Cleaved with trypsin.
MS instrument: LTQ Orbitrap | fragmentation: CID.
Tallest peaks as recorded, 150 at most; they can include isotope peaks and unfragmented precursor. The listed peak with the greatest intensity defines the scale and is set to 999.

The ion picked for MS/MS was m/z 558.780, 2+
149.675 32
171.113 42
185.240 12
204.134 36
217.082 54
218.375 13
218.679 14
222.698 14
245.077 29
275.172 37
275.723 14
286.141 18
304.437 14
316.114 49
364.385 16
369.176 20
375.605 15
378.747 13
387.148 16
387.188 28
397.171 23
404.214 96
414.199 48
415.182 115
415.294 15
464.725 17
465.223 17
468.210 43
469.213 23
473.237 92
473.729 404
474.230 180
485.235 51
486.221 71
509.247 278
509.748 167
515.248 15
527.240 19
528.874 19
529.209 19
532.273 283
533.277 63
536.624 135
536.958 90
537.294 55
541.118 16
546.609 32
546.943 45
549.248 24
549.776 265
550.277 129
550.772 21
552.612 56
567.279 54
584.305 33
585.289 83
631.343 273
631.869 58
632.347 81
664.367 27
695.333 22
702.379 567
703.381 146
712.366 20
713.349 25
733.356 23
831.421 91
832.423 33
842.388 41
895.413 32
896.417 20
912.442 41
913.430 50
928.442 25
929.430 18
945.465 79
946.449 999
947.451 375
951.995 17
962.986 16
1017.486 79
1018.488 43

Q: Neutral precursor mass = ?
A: The m/z less the proton mass (1.00728), all multiplied by 2, is 1115.545 Da.

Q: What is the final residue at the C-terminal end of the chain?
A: K, lysine.

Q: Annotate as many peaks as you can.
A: 171.113 b2, 204.134 y2, 217.082 N[Deamidated]E-CO internal, 245.077 N[Deamidated]E internal, 275.172 y3, 286.141 b3, 316.114 AN[Deamidated]E internal, 387.188 y4-NH3, 397.171 b4-H2O, 404.214 y4, 415.182 b4, 464.725 y9-H2O++, 465.223 y9-H2O++ isotope, 468.210 b5-H2O, 469.213 b5-H2O isotope, 473.729 y9++, 474.230 y9++ isotope, 486.221 b5, 509.247 y10++, 509.748 y10++ isotope, 515.248 y5-NH3, 532.273 y5, 533.277 y5 isotope, 549.776 parent-H2O++, 550.277 parent-H2O++ isotope, 567.279 b6-H2O, 585.289 b6, 631.343 y6, 632.347 y6 isotope, 695.333 b7-H2O, 702.379 y7, 703.381 y7 isotope, 713.349 b7, 831.421 y8, 832.423 y8 isotope, 842.388 b8, 895.413 b9-H2O, 896.417 b9-H2O isotope, 913.430 b9, 928.442 y9-H2O, 929.430 y9-NH3, 946.449 y9, 947.451 y9 isotope, 1017.486 y10, 1018.488 y10 isotope

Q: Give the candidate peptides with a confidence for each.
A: VAN[Deamidated]EAVQEAGK
Conf.: near certain
Close rivals: none found

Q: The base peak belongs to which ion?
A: Identity of m/z 946.449: y9 - the last 9 residues (NEAVQEAGK), charge 1+.

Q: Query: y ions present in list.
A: y2, y3, y4, y5, y6, y7, y8, y9 and y10.

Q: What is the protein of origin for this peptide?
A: Pyruvate carboxylase (pycA, A0A0H3JRU9), residues 658 to 668.